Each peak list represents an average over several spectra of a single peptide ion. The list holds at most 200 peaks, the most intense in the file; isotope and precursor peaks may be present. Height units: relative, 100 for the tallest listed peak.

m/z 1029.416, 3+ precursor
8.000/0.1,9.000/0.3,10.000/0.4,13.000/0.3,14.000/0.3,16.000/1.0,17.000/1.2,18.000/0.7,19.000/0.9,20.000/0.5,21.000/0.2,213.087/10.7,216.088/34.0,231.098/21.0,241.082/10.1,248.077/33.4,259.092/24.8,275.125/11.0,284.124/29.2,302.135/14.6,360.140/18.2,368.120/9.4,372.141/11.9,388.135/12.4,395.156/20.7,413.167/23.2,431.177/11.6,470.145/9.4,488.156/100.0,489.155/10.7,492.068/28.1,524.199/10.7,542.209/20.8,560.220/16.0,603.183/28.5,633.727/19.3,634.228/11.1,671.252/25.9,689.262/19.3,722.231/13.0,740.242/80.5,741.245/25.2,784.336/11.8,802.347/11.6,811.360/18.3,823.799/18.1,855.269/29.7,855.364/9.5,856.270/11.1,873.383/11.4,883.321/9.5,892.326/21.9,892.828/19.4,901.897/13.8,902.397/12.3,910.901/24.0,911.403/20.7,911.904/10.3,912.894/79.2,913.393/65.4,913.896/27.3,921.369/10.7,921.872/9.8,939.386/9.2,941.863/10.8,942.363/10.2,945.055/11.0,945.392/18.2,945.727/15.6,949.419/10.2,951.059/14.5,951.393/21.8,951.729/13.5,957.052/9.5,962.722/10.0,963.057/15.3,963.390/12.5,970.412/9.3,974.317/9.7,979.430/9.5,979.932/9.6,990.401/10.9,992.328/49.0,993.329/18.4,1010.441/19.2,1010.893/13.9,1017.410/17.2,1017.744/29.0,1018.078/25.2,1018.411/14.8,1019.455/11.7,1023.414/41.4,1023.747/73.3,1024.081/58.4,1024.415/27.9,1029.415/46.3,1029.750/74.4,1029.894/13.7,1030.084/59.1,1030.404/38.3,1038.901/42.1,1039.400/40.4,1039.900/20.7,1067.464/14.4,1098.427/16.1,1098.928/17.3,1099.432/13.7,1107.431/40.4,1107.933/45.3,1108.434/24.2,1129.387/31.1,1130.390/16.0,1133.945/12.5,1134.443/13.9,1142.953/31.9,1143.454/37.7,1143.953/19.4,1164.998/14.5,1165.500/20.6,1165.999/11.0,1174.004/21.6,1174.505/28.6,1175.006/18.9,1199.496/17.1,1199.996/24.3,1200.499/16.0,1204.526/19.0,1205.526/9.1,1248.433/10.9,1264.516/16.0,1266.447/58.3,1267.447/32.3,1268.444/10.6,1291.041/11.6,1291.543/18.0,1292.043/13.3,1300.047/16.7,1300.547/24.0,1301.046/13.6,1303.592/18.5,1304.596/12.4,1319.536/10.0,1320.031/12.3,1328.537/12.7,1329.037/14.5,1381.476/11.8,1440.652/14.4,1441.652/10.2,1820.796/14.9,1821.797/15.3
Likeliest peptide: EATEEELAHGHVHGAHDHHHDHDHDGC(cam)
Match probability: 98%
Also possible: none
Modifications: carbamidomethylation on C27
Chemical formula: C125H172N46O46S
Intensity explained: 79%
Source protein: FKBP-type peptidyl-prolyl cis-trans isomerase SlyD (slyD, P0A9K9)
Residues: 141-167
Taxon: Escherichia coli
Assignments: 213.087 internal-TE-H2O, 231.098 internal-TE, 241.082 internal-EE-H2O, 259.092 internal-EE, 275.125 internal-HH, 284.124 b3-H2O, 302.135 b3, 360.140 internal-TEE, 368.120 internal-DHD, 388.135 internal-EEE, 413.167 b4-H2O, 431.177 b4, 470.145 y4-H2O, 488.156 y4, 489.155 y4 M+1, 542.209 b5-H2O, 560.220 b5, 603.183 y5, 633.727 y10^2+, 634.228 y10^2+ M+1, 671.252 b6-H2O, 689.262 b6, 722.231 y6-H2O, 740.242 y6, 741.245 y6 M+1, 784.336 b7-H2O, 802.347 b7, 823.799 y14^2+, 855.269 y7, 856.270 y7 M+1, 873.383 b8, 883.321 y15-H2O^2+, 892.326 y15^2+, 892.828 y15^2+ M+1, 901.897 b17-H2O^2+, 902.397 b17-H2O^2+ M+1, 910.901 b17^2+, 911.403 b17^2+ M+1, 911.904 b17^2+ M+2, 941.863 y16^2+, 942.363 y16^2+ M+1, 962.722 y25^3+, 963.057 y25^3+ M+1, 963.390 y25^3+ M+2, 974.317 y8-H2O, 979.430 b18^2+, 979.932 b18^2+ M+1, 992.328 y8, 993.329 y8 M+1, 1010.441 b9, 1023.414 precursor-H2O^3+, 1023.747 precursor-H2O^3+ M+1, 1024.081 precursor-H2O^3+ M+2, 1024.415 precursor-H2O^3+ M+3, 1029.415 precursor^3+, 1029.750 precursor^3+ M+1, 1030.084 precursor^3+ M+2, 1030.404 precursor^3+ M+3, 1038.901 y18^2+, 1039.400 y18^2+ M+1, 1039.900 y18^2+ M+2, 1067.464 b10, 1098.427 y19-H2O^2+, 1098.928 y19-H2O^2+ M+1, 1099.432 y19-H2O^2+ M+2, 1107.431 y19^2+, 1107.933 y19^2+ M+1, 1108.434 y19^2+ M+2, 1129.387 y9, 1130.390 y9 M+1, 1133.945 y20-H2O^2+, 1134.443 y20-H2O^2+ M+1, 1142.953 y20^2+, 1143.454 y20^2+ M+1, 1143.953 y20^2+ M+2, 1164.998 b21-H2O^2+, 1165.500 b21-H2O^2+ M+1, 1165.999 b21-H2O^2+ M+2, 1174.004 b21^2+, 1174.505 b21^2+ M+1, 1175.006 b21^2+ M+2, 1199.496 y21^2+, 1199.996 y21^2+ M+1, 1200.499 y21^2+ M+2, 1204.526 b11, 1205.526 b11 M+1, 1248.433 y10-H2O, 1266.447 y10, 1267.447 y10 M+1, 1268.444 y10 M+2, 1291.041 b23-H2O^2+, 1291.543 b23-H2O^2+ M+1, 1292.043 b23-H2O^2+ M+2, 1300.047 b23^2+, 1300.547 b23^2+ M+1, 1301.046 b23^2+ M+2, 1303.592 b12, 1304.596 b12 M+1, 1319.536 y23-H2O^2+, 1320.031 y23-H2O^2+ M+1, 1328.537 y23^2+, 1329.037 y23^2+ M+1, 1381.476 y11, 1440.652 b13, 1441.652 b13 M+1, 1820.796 b17, 1821.797 b17 M+1

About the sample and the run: Sampled organism(s): Escherichia coli. Fragment ions were generated by HCD.